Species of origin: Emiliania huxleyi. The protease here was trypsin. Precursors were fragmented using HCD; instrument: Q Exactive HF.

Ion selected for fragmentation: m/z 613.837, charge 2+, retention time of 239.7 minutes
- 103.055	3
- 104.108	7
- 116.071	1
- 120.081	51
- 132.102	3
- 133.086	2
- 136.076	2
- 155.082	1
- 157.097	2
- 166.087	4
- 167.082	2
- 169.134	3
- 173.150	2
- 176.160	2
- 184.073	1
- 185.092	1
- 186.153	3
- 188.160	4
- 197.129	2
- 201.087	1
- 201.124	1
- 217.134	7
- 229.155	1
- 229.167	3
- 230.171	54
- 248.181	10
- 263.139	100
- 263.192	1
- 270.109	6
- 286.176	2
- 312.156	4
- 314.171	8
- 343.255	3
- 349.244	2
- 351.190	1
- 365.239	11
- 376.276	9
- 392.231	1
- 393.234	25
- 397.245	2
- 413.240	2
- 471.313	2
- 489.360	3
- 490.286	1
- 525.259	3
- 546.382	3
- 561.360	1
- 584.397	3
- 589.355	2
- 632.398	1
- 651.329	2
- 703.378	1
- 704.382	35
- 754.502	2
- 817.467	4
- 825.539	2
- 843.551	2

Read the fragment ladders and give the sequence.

The precursor has m/z 613.837 and charge 2+, which gives a neutral mass of 1225.659 Da.

Here is the b series, read from the N-terminus and starting from a proton (1.007):
b1 393.234: +392.227 = Y with the terminal +229.16
b2 490.286: +97.052 = P
b3 589.355: +99.069 = V
b4 704.382: +115.027 = D
b5 817.467: +113.085 = L/I
(MH+ - H2O) less the final b ion: 391.19 = an unread stretch

The steps fix [+229.1629]-YPVDL<gap 391.19>, where a mass stands for residues that they leave open. L = Leu or Ile.

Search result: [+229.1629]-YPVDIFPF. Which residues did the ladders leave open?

391.19 Da is FPF, whose residues add up to 391.190.
Calculated mass 1225.659 Da; observed 1225.659 Da.

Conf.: 0.99
Fragment matches:
120.08  F immonium
136.08  Y immonium
166.09  y1
169.13  int(PV-CO)
197.13  int(PV)
230.17  cleaved tag
263.14  y2
312.16  int(PVD)
365.24  a1
393.23  b1
490.29  b2
561.36  a3
589.36  b3
704.38  b4
817.47  b5